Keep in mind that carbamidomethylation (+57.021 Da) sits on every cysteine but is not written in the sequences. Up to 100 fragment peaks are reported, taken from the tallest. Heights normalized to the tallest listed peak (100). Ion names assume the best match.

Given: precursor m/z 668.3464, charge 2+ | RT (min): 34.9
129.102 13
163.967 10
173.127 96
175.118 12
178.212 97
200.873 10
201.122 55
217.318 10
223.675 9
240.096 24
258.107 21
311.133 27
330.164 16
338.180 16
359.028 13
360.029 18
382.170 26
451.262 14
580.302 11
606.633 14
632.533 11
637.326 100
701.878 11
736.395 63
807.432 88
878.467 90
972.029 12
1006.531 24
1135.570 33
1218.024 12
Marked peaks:
175.118 y1 +R
338.180 y2 +Y
451.262 y3 +L
580.302 y4 +E
637.326 y5 +G
736.395 y6 +V
807.432 y7 +A
878.467 y8 +A
1006.531 y9 +Q
1135.570 y10 +E
201.122 b2 +TV
330.164 b3 +E
173.127 a2
240.096 int. EQ-H2O
258.107 int. EQ
Call: TVEQAAVGELYR - 99%
Molecular formula: C58H94N16O20
Calculated monoisotopic mass: 1334.6830 Da
Cleavages seen: 10 of 11
Protein match: ABC transporter, ATP-binding protein OppD (oppD, A0R260)
Residues: 233-244
Neutral mass: 1334.678 Da
Stretches of unproven order: T1-V2

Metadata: This sample is of Mycolicibacterium smegmatis origin. Experimental condition: material: cells; genotype: CarD-FLAG; treatment: anhydrotetracycline induction; dose: 1 ng/mL anhydrotetracycline; time: stationary phase (24 h); medium: Middlebrook 7H9 with 0.2% glycerol and 0.05% Tween 80; extract: anti-FLAG immunoprecipitation eluate. The protease here was trypsin. Acquisition details: instrument Orbitrap Fusion Lumos, fragmentation HCD.